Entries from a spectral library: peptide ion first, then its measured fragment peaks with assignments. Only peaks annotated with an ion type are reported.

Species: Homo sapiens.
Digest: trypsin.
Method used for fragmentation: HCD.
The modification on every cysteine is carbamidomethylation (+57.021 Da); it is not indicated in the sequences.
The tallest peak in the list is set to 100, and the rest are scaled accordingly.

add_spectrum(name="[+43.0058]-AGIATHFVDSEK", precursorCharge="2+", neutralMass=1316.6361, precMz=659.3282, ions=[(102.055, 14, "imm(E)"), (110.072, 46, "imm(H)"), (115.050, 18, "b1"), (129.102, 58, "y1-H2O"), (130.087, 55, "y1-NH3"), (143.118, 36, "internal GI-CO"), (147.113, 90, "y1"), (171.113, 10, "internal GI"), (172.072, 45, "b2"), (173.092, 9, "internal AT"), (239.114, 25, "internal TH"), (242.150, 34, "internal GIA"), (257.140, 9, "internal HF-CO"), (257.161, 66, "a3"), (258.145, 19, "y2-H2O"), (276.156, 15, "y2"), (285.135, 17, "internal HF"), (285.156, 79, "b3"), (310.151, 32, "internal ATH"), (356.194, 25, "b4"), (363.188, 72, "y3"), (384.204, 10, "internal HFV"), (386.183, 22, "internal THF"), (431.209, 41, "y7(2+)"), (457.221, 29, "internal ATHF"), (478.215, 47, "y4"), (481.733, 21, "y8(2+)"), (485.252, 8, "internal THFV"), (499.231, 24, "internal HFVD"), (508.247, 11, "y9-H2O(2+)"), (517.252, 33, "y9(2+)"), (573.795, 11, "y10(2+)"), (576.289, 9, "b6-H2O"), (577.284, 56, "y5"), (594.300, 17, "b6"), (602.306, 14, "y11(2+)"), (706.342, 8, "y6-H2O"), (724.353, 100, "y6"), (741.371, 11, "b7"), (843.402, 11, "y7-H2O"), (861.413, 75, "y7"), (955.464, 8, "b9"), (962.460, 59, "y8"), (1015.486, 16, "y9-H2O"), (1033.497, 90, "y9")])
ID confidence: confident, 99%